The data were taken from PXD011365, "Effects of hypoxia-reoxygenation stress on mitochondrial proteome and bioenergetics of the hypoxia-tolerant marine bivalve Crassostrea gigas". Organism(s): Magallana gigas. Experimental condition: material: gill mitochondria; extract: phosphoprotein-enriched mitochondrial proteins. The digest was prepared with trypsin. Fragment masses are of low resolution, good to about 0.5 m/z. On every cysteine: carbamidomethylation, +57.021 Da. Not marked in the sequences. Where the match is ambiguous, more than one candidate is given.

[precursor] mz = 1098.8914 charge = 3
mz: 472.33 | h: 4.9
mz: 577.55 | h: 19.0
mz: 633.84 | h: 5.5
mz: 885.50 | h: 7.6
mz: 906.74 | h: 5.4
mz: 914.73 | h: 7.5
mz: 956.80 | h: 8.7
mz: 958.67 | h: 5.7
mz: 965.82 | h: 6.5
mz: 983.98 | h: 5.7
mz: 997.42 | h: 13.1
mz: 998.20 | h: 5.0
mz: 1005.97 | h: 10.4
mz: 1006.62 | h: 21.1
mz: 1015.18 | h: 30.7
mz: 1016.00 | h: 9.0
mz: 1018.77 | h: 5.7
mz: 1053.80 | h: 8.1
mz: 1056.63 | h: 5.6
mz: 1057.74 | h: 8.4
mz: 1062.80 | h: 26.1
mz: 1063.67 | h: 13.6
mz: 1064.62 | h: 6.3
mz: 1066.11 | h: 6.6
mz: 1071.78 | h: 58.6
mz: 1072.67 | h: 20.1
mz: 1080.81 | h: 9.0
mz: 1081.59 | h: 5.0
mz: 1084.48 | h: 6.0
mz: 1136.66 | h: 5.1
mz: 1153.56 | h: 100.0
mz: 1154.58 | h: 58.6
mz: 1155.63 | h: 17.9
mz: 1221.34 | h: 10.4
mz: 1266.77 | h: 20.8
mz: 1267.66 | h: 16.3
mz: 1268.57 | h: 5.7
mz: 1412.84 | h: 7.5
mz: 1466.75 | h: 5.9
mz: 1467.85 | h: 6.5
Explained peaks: y(4) 472.33; y(9) 1056.63; y(10) 1153.56; y(10)++ 577.55; y(11) 1266.77; y(11)++ 633.84; y(13) 1466.75; b(17)++ 965.82; b(18)++ 1015.18; b(19)++ 1071.78; y(7)-NH3 885.50; y(10)-NH3 1136.66; b(18)-H2O++ 1005.97; b(19)-H2O++ 1062.80; y(10) M+1 1154.58; y(11) M+1 1267.66; y(13) M+1 1467.85
Proposed peptide: QRDDLLAGIDEFLDQVTVLPPGEWDPSIR
Reliability: low, 60%
Precursor neutral mass: 3293.652 Da